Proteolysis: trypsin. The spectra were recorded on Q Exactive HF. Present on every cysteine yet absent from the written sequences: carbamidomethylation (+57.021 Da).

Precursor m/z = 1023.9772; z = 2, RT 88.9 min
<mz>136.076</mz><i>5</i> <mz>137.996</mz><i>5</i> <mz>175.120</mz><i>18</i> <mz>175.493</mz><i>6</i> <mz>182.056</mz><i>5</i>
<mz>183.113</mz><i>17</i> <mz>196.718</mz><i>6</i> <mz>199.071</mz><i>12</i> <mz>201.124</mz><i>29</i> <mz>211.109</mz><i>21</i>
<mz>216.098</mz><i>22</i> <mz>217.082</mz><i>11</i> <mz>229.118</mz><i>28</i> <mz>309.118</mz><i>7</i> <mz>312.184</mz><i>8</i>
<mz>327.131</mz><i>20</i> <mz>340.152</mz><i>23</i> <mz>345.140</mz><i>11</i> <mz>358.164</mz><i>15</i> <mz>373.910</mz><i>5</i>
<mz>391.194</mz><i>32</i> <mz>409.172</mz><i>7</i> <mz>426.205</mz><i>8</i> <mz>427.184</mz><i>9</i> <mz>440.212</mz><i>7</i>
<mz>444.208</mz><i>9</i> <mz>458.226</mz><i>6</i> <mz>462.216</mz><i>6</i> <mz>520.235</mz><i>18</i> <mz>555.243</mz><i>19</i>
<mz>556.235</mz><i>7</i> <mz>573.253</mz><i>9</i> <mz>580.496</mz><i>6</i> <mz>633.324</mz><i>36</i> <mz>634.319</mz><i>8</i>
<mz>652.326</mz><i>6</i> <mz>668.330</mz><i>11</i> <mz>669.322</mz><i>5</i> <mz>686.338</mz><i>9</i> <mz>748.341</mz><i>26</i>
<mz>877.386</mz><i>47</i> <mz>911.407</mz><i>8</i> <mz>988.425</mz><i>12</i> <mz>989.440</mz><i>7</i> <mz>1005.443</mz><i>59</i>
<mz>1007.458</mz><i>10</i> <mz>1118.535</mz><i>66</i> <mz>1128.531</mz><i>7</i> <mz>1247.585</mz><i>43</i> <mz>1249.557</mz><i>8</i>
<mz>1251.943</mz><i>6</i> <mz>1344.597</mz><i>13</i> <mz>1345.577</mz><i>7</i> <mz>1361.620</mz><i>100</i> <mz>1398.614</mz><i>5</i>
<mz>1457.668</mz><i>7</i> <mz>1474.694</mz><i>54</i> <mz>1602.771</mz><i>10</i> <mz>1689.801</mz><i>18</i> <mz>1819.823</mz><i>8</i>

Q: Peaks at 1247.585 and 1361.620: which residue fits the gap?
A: A gap of 114.035 fits asparagine (N), residue mass 114.043.

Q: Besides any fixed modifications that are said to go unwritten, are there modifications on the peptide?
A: No modifications to list.

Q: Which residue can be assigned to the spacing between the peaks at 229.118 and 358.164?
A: The step is 129.046; glutamate (E) has residue mass 129.043 and matches it.

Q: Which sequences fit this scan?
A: EVESQLNELQEDLESER (0.99)

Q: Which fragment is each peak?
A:
- 1361.620: y11
- 1118.535: y9
- 1005.443: y8
- 1474.694: y12
- 877.386: y7
- 1247.585: y10
- 633.324: y5
- 391.194: y3
- 201.124: a2
- 229.118: b2
- 748.341: y6
- 340.152: b3-H2O
- 216.098: int(SQ)
- 211.109: b2-H2O
- 327.131: int(ESQ-H2O)
- 555.243: b5-H2O
- 1689.801: y14
- 520.235: y4
- 175.120: y1
- 358.164: b3
- 1344.597: y11-NH3
- 199.071: int(ES-H2O)
- 988.425: y8-NH3
- 345.140: int(ESQ)
- 668.330: b6-H2O
- 217.082: int(ES)
- 1602.771: y13
- 573.253: b5
- 686.338: b6
- 427.184: b4-H2O
- 444.208: int(VESQ)
- 911.407: b8-H2O
- 1457.668: y12-NH3
- 556.235: b5-NH3
- 458.226: int(ESQL)
- 669.322: b6-NH3

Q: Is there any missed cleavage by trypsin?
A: No missed sites.

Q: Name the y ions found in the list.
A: y1, y3, y4, y5, y6, y7, y8, y9, y10, y11, y12, y13 and y14.